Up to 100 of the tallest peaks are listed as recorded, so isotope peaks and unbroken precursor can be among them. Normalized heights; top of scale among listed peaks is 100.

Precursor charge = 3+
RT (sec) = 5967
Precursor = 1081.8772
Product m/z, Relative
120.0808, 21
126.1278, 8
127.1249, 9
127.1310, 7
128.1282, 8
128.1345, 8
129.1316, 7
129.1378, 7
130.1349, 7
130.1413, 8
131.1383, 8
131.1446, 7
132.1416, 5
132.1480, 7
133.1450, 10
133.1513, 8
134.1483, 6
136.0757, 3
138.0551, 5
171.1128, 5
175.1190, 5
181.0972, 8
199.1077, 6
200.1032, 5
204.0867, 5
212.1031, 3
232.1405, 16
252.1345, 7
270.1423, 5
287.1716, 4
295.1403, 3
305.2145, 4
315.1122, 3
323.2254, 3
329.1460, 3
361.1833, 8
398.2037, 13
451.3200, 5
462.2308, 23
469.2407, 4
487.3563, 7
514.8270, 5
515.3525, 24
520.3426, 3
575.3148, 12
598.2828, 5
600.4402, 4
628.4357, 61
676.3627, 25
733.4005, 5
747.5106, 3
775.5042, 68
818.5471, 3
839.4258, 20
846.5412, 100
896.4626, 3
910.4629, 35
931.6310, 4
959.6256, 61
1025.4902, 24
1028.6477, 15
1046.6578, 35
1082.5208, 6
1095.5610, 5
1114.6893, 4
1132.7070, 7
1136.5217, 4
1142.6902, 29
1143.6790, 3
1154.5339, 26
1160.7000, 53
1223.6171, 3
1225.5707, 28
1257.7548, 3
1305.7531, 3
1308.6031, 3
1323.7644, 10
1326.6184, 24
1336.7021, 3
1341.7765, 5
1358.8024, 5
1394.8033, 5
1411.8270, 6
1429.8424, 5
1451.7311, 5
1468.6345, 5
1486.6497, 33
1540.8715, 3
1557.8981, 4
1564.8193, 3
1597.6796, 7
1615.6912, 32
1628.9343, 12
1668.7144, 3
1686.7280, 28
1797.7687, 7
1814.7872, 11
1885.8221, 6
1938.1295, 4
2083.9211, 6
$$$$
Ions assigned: 175.1190 y1, 232.1405 y2, 361.1833 y3, 181.0972 y3++, 462.2308 y4, 575.3148 y5, 676.3627 y6, 839.4258 y7, 910.4629 y8, 1025.4902 y9, 1154.5339 y10, 1225.5707 y11, 1326.6184 y12, 1486.6497 y13, 1615.6912 y14, 1686.7280 y15, 1814.7872 y16, 1885.8221 y17, 2083.9211 y19, 1308.6031 y24++, 515.3525 b2, 628.4357 b3, 775.5042 b4, 846.5412 b5, 959.6256 b6, 1046.6578 b7, 1160.7000 b8, 1257.7548 b9, 1358.8024 b10, 1429.8424 b11, 1557.8981 b12, 1628.9343 b13, 1136.5217 y10-H2O, 1468.6345 y13-H2O, 1597.6796 y14-H2O, 1668.7144 y15-H2O, 1797.7687 y16-NH3, 1028.6477 b7-H2O, 1142.6902 b8-H2O, 1143.6790 b8-NH3, 1341.7765 b10-NH3, 1411.8270 b11-H2O, 1540.8715 b12-NH3, 487.3563 a2, 600.4402 a3, 747.5106 a4, 818.5471 a5, 931.6310 a6, 1132.7070 a8, 171.1128 int PT-CO, 199.1077 int PT, 200.1032 int AQ, 212.1031 int NP, 329.1460 int QAE, 398.2037 int PTAQ, 469.2407 int PTAQA, 598.2828 int PTAQAE, 120.0808 immonium F, 136.0757 immonium Y, 305.2145 tag ion, 126.1278 tag reporter, 127.1249 tag reporter, 127.1310 tag reporter, 128.1282 tag reporter, 128.1345 tag reporter, 129.1316 tag reporter, 129.1378 tag reporter, 130.1349 tag reporter, 130.1413 tag reporter, 131.1383 tag reporter, 131.1446 tag reporter, 132.1416 tag reporter, 132.1480 tag reporter, 133.1450 tag reporter, 133.1513 tag reporter, 134.1483 tag reporter
Plausible peptides:
#1 [TMTpro]-PIIFALSNPTAQAEC[Carbamidomethyl]TAEDAYTLTEGR | 0.99
Calculated monoisotopic mass: 3242.6090 Da | Backbone bonds with an ion: 25 of 26 | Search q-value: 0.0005 | Protein match: Malic enzyme (Me2, A0A0G2K502) | Protein positions: 428-454 | Organism: Rattus norvegicus | Residues whose order the peaks leave open: P1-I2

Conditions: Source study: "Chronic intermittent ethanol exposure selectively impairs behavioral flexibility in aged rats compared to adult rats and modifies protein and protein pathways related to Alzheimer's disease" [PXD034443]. Taxonomy: Rattus norvegicus. Recorded for this sample: material: hippocampus; time: young adult (8 weeks old at start); tmt mix: ethanol gavage and water gavage rats; fraction: 11. Peptides were generated by digestion with trypsin. Acquired on Q Exactive HF.